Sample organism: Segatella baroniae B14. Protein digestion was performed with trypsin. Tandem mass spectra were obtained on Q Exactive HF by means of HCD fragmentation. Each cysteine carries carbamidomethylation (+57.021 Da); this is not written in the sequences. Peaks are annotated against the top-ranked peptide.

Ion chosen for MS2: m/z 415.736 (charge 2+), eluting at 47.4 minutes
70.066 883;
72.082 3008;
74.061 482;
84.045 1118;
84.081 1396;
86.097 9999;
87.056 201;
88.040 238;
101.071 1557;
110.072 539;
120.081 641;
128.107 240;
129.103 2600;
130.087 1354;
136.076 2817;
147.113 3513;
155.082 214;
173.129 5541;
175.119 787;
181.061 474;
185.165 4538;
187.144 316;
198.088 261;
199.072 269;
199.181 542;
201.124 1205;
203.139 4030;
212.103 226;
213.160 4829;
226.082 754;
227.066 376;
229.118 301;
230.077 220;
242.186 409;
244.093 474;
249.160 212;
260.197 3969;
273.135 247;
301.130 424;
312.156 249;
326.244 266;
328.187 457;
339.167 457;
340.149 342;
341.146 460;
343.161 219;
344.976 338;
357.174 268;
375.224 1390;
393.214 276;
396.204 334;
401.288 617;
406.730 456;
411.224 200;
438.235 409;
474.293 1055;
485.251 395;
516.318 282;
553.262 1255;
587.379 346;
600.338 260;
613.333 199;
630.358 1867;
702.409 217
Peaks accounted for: {"147.113": "y1", "260.197": "y2", "375.224": "y3", "474.293": "y4", "587.379": "y5", "702.409": "y6", "244.093": "b2", "357.174": "b3", "129.103": "y1-H2O", "130.087": "y1-NH3", "242.186": "y2-H2O", "226.082": "b2-H2O", "227.066": "b2-NH3", "339.167": "b3-H2O", "340.149": "b3-NH3", "438.235": "b4-H2O", "553.262": "b5-H2O", "101.071": "a1", "406.730": "parent-H2O^2", "185.165": "internal LV-CO", "201.124": "internal DL-CO", "213.160": "internal LV", "229.118": "internal DL", "328.187": "internal DLV", "72.082": "V immonium", "84.045": "Q-NH3 immonium", "84.081": "K-NH3 immonium", "86.097": "L/I immonium", "88.040": "D immonium"}
Matches:
1. QDLVDIK - confident
Modifications: none
Calculated mass: 829.4545 Da
Intensity explained: 65%
From protein: Pyruvate:ferredoxin (Flavodoxin) oxidoreductase (nifJ, D8DWJ0)
Location: 796-802
Species: Segatella baroniae
Precursor neutral mass: 829.457 Da
Order taken from the database: none